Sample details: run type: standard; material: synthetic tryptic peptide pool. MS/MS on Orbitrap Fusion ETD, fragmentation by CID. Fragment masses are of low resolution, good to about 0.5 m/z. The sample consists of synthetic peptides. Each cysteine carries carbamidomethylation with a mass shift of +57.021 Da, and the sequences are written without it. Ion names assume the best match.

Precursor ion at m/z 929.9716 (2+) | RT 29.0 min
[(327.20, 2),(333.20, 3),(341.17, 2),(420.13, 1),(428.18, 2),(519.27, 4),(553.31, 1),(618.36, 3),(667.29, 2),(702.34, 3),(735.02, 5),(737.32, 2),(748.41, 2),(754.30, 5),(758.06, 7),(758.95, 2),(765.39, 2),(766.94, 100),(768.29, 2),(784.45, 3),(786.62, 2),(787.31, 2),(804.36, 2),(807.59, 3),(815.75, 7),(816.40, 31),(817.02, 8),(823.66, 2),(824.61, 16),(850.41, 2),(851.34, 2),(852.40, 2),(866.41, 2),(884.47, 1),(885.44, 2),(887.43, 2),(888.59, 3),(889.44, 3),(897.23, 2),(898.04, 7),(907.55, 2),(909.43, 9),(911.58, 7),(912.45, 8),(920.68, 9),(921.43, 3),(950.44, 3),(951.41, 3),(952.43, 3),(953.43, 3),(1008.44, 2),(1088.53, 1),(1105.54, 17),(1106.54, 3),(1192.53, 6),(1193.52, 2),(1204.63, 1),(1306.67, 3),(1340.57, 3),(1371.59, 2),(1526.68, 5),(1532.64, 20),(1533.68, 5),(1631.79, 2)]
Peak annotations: [(333.20, "y3 +SAR"), (519.27, "y5 +SV"), (618.36, "y6 +V"), (951.41, "y9 +SM[Oxidation]V"), (1008.44, "y10 +G"), (1105.54, "y11 +P"), (1631.79, "y16"), (816.40, "y16++"), (754.30, "b7"), (1340.57, "b13"), (1526.68, "b15 +SV"), (737.32, "b7-NH3"), (920.68, "parent-H2O++"), (1106.54, "y11 isotope")]
Peptide call: QVPENSVPGSM[Oxidation]VVSVSAR
Certainty: tentative, 55%
Lower-ranked matches: QVPENSPVGSM[Oxidation]VVSVSAR, speculative, 15%; something else, speculative, 30%
Precursor neutral mass: 1857.929 Da